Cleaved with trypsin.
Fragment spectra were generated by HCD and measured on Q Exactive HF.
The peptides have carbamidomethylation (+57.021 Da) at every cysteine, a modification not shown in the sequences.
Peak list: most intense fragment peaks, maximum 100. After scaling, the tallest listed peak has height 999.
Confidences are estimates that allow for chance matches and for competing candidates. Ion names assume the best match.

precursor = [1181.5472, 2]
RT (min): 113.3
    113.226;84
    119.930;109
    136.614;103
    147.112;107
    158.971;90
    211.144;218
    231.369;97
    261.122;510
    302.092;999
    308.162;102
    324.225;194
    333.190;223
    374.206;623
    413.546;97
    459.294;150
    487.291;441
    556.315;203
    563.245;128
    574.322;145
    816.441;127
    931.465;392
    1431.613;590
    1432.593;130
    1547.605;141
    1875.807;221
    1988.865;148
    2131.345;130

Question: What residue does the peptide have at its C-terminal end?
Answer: Residue: lysine (K).

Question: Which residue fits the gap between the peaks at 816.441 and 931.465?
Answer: They sit 115.024 apart, and that matches aspartate (D) (residue mass 115.027).

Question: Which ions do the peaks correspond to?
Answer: 147.112 -> y1, 211.144 -> internal-PI, 261.122 -> b2, 324.225 -> internal-PII, 333.190 -> y2, 374.206 -> b3, 459.294 -> a4, 487.291 -> b4, 556.315 -> b5-H2O, 563.245 -> y4, 574.322 -> b5, 816.441 -> b7, 931.465 -> b8, 1431.613 -> y11, 1875.807 -> y15, 1988.865 -> y16

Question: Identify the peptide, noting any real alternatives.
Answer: YPIISIEDPIDENNWDDWK
Match probability: 0.99
Other possibilities: none found